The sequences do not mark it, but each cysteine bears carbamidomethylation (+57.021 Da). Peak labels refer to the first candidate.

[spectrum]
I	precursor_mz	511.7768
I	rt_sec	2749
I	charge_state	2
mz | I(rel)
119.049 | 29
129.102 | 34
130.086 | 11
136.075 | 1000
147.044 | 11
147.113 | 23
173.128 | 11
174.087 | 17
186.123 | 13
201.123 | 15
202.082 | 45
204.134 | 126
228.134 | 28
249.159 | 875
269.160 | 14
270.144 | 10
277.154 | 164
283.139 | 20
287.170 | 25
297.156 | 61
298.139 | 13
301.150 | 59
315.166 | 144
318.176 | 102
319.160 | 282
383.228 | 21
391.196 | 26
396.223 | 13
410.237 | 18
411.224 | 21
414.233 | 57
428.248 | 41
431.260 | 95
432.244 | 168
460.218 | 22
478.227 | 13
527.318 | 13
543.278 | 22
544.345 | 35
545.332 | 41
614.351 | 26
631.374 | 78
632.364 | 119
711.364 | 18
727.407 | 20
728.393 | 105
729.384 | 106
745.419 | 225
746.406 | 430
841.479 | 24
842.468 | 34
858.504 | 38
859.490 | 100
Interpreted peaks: {"147.11": "y1 +K", "204.13": "y2 +G", "319.16": "y3 +N(+0.98)", "432.24": "y4 +L", "545.33": "y5 +I", "632.36": "y6 +S", "746.41": "y7 +N", "859.49": "y8 +L", "277.15": "b2 +YL", "391.20": "b3 +N", "478.23": "b4 +S", "129.10": "y1-H2O", "130.09": "y1-NH3", "186.12": "y2-H2O", "301.15": "y3-H2O", "414.23": "y4-H2O", "614.35": "y6-H2O", "728.39": "y7-H2O", "729.38": "y7-NH3", "841.48": "y8-H2O", "842.47": "y8-NH3", "460.22": "b4-H2O", "249.16": "a2", "173.13": "int. SI-CO", "174.09": "int. NS-CO", "201.12": "int. SI", "202.08": "int. NS", "228.13": "int. LN", "297.16": "int. LNS-H2O", "315.17": "int. LNS", "428.25": "int. LNSI", "136.08": "imm. Y"}
Plausible peptides:
#1 YLNSILN(+0.98)GK, secure
Modified residues: deamidation on N7 | Formula: C46H75N11O15 | Calculated monoisotopic mass: 1021.5444 Da | Mass error: -5.2 ppm | Intensity explained: 83% | Backbone bonds with an ion: 8 of 8 | Species: Homo sapiens | Measured neutral mass: 1021.539 Da

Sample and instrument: The sample was sourced from Homo sapiens. The enzyme used for digestion was trypsin. Fragmentation type: HCD.